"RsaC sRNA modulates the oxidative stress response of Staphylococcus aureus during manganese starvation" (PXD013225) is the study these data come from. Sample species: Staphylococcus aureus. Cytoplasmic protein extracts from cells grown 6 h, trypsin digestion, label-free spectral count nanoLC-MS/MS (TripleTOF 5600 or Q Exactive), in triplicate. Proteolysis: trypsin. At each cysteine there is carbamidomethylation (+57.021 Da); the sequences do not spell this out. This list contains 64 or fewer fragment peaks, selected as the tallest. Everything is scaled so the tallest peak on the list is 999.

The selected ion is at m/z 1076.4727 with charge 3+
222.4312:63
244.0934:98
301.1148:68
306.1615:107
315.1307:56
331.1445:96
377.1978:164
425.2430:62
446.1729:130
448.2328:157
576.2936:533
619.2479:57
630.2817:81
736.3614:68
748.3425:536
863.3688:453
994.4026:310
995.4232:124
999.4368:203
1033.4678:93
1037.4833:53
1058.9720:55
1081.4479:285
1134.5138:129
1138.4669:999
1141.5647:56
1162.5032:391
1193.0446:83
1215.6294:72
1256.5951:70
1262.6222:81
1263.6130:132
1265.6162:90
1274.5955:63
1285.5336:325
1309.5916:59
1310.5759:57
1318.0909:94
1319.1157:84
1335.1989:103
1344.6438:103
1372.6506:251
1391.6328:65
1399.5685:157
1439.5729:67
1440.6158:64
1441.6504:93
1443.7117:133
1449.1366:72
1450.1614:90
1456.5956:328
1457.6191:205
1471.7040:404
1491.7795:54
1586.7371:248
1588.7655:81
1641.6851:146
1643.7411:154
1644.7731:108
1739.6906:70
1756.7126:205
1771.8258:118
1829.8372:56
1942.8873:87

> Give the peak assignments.
244.0934 is int. QD, 301.1148 is int. DGQ, 306.1615 is y2, 315.1307 is int. AQD, 331.1445 is b3, 377.1978 is y3, 425.2430 is int. PLVD, 446.1729 is b4, 448.2328 is y4, 576.2936 is y6, 630.2817 is b10++, 736.3614 is b12++, 748.3425 is y8, 863.3688 is y9, 994.4026 is y10, 999.4368 is b8, 1033.4678 is y21++, 1081.4479 is y11, 1134.5138 is a9, 1138.4669 is y12, 1162.5032 is b9, 1193.0446 is y23++, 1274.5955 is y24++, 1285.5336 is y13, 1309.5916 is y25-NH3++, 1318.0909 is y25++, 1344.6438 is a11, 1372.6506 is b11, 1391.6328 is y26++, 1399.5685 is y14, 1439.5729 is y15-NH3, 1440.6158 is y27-NH3++, 1443.7117 is a12, 1449.1366 is y27++, 1456.5956 is y15, 1471.7040 is b12, 1586.7371 is b13, 1641.6851 is y17, 1643.7411 is b14, 1739.6906 is y18-NH3, 1756.7126 is y18, 1771.8258 is b15, 1942.8873 is b17

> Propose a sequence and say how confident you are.
MAQDFSYRYPLVDGQGNFGSMDGDGAAAMR
ID confidence: 99%

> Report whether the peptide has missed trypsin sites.
1: after R8.

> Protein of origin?
DNA gyrase subunit A (gyrA, P20831), residues 93 to 122 (not unique: other genes encoding it, 4).

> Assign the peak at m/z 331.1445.
Ion b3 is the peak at m/z 331.1445: the first 3 residues (MAQ), charge 1+.